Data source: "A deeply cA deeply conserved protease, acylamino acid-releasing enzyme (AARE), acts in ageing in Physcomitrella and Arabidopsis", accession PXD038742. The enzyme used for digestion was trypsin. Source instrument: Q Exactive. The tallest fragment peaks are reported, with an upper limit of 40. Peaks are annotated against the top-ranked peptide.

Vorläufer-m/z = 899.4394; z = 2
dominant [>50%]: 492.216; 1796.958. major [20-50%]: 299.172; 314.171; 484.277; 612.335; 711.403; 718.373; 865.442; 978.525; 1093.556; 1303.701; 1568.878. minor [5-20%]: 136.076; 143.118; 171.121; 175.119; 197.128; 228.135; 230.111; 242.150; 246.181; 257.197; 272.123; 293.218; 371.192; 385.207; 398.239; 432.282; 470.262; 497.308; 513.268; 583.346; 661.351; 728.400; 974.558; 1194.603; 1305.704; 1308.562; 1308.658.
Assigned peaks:
- 246.181: y2 +VK
- 432.282: y4 +SV
- 661.351: y7 +GGD
- 718.373: y8 +G
- 865.442: y9 +F
- 978.525: y10 +L
- 1093.556: y11 +D
- 1194.603: y12 +T
- 197.128: b2-H2O
Peptide: LTQM[Oxidation]NTDLFGGGDSVVK
Confidence: 99%
Error: +1.5 ppm
Cleavages seen: 8 of 16
Order not shown by the fragments: L1-N5, G11-D13, S14-V15, V16-K17